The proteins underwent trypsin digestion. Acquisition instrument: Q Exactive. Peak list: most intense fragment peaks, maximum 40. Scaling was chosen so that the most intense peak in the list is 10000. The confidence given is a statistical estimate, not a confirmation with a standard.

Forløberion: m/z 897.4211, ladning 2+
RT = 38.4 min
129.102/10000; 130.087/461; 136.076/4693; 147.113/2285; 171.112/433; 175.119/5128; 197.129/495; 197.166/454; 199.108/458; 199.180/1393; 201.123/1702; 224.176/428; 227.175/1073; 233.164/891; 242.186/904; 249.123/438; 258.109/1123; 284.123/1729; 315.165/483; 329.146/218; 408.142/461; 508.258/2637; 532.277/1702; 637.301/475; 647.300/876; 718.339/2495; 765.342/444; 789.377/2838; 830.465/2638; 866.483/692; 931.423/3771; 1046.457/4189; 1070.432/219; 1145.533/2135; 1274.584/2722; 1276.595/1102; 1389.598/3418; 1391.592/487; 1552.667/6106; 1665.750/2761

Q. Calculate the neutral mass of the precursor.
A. 1792.828 Da, the result of (m/z minus 1.00728) times 2.

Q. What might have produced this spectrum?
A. KLYDEVDFFEGFER
Conf.: firm, 99%

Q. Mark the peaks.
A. 175.119 [y1 +R] | 508.258 [y4 +GFE] | 637.301 [y5 +E] | 931.423 [y7 +FF] | 1046.457 [y8 +D] | 1145.533 [y9 +V] | 1274.584 [y10 +E] | 1389.598 [y11 +D] | 1552.667 [y12 +Y] | 1665.750 [y13 +L] | 242.186 [b2 +KL] | 224.176 [b2-H2O] | 408.142 [int(YDE)] | 136.076 [Y immonium]

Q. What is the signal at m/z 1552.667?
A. It is y12 at m/z 1552.667: the last 12 residues (YDEVDFFEGFER), charge 1+.

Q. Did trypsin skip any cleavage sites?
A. missed=1; after K1.

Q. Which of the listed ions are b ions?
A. b2.